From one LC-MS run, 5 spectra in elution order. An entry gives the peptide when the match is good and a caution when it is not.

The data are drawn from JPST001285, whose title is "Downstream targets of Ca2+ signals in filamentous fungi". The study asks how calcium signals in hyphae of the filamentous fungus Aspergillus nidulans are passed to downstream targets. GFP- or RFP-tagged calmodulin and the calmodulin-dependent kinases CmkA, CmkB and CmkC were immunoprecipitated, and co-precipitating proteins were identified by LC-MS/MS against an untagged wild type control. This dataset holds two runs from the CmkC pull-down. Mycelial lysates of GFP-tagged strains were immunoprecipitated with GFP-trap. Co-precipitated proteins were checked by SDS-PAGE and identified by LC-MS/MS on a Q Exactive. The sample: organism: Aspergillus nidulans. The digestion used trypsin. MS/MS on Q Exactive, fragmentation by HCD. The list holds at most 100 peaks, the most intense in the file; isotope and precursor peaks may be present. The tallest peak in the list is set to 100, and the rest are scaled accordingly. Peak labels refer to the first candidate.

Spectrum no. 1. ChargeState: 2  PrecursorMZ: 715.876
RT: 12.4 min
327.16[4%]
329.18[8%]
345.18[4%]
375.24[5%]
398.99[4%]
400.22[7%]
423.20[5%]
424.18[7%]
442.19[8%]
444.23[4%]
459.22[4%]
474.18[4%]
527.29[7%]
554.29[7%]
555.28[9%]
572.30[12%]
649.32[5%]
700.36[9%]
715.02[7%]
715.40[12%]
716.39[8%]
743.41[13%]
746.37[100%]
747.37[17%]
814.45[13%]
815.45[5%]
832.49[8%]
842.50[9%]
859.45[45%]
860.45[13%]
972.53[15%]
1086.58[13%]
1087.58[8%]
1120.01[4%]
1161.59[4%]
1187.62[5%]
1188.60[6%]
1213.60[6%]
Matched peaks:
  746.37 y8
  859.45 y9
  747.37 y8 13C
  972.53 y10
  1086.58 y11
  860.45 y9 13C
  572.30 b6
  555.28 b6-NH3
  442.19 b5-NH3
  1087.58 y11 13C
  329.18 y4-NH3
  554.29 b6-H2O
  400.22 int ATNI
  1213.60 b13
  1187.62 y12
  345.18 b4
  327.16 b4-H2O
  459.22 b5
Call: TAATNIIPS[+27.9949]STGAAK [very low, 30%] or TAATNIIPSS[+27.9949]TGAAK [very low, 30%] or TAATNIIPSST[+27.9949]GAAK [very low, 25%]

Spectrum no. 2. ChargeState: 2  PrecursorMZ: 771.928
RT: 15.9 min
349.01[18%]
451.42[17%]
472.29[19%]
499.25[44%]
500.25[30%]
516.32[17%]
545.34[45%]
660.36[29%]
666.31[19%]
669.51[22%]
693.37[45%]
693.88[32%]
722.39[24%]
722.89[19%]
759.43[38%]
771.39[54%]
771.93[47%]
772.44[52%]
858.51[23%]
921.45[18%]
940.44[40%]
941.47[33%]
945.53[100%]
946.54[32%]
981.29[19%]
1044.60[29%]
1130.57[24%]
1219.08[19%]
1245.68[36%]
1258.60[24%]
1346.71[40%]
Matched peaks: no ion series assigned
Call: none found

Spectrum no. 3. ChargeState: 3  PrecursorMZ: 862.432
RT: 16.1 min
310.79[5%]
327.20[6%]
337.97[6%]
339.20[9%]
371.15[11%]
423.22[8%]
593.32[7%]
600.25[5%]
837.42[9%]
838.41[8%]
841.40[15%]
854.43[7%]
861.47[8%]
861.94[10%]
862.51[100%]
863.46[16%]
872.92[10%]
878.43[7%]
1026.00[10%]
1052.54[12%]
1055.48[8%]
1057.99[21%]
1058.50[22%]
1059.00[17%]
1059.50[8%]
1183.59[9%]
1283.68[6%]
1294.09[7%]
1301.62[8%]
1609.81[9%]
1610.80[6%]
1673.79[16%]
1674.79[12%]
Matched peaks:
  1058.50 y19++ 13C
  1057.99 y19++
  1059.00 y19++ 13C2
  1673.79 y14
  1052.54 y9
  1674.79 y14 13C
  371.15 int PSAD
  872.92 y15++
  1026.00 y19-CH4SO++
  1183.59 y10
  837.42 y14++
  1609.81 y14-CH4SO
  878.43 y7-H2O
Call: VVISAPSADAPM[+15.9949]FVMGVNNETYKK picked at isotope +1 [low, 55%]

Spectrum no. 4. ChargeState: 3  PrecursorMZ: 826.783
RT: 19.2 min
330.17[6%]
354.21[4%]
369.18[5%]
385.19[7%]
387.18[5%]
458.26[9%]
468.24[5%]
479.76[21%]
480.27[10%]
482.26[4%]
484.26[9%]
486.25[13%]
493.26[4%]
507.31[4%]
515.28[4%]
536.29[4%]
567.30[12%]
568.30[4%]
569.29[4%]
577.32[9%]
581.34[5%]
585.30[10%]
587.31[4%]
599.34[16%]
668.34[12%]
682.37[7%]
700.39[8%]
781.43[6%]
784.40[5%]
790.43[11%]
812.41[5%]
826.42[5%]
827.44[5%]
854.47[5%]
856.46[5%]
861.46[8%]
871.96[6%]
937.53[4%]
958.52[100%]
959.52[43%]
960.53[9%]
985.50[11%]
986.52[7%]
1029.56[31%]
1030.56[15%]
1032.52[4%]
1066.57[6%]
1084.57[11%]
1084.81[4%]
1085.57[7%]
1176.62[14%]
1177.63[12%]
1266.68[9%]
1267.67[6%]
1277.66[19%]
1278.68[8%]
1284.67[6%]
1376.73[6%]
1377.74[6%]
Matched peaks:
  958.52 y9
  959.52 y9 13C
  1029.56 y10
  479.76 y9++
  1277.66 y12
  599.34 b6
  1030.56 y10 13C
  1176.62 y11
  486.25 b5
  790.43 y7
  480.27 y9++ 13C
  458.26 y4-H2O
  960.53 y9 13C2
  577.32 y5
  1278.68 y12 13C
  861.46 y8
  700.39 b7
  682.37 b7-H2O
  330.17 b3
  1376.73 y13
  854.47 b9
  468.24 b5-H2O
  581.34 b6-H2O
  369.18 b4-H2O
  387.18 b4
  515.28 y10++
Call: VETGVITPGM[+15.9949]VVTFAPANVTTEVK picked at isotope +2 [fairly high, 85%] or VETGVITP[+15.9949]GMVVTFAPANVTTEVK picked at isotope +2 [very low, 5%]

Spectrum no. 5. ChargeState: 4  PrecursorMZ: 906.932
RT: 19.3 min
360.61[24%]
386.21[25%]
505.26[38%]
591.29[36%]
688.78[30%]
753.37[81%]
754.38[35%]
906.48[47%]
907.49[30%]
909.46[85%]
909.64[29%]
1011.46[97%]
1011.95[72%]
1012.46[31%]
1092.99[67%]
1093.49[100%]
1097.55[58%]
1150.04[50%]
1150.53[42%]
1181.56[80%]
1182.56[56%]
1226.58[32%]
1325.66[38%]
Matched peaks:
  1093.49 b19++ 13C
  1011.46 b18++
  909.46 y8
  753.37 y6
  1181.56 b10
  1011.95 b18++ 13C
  1092.99 b19++
  1097.55 y10
  1182.56 b10 13C
  505.26 y4
  1325.66 y12
  591.29 b10++
  754.38 y6 13C
  1226.58 y11
  1012.46 b18++ 13C2
  386.21 y3-H2O
Call: FHTERDPANIPWGQDGAEYIVESTGVFTTQEK picked at isotope +2 [fairly high, 90%]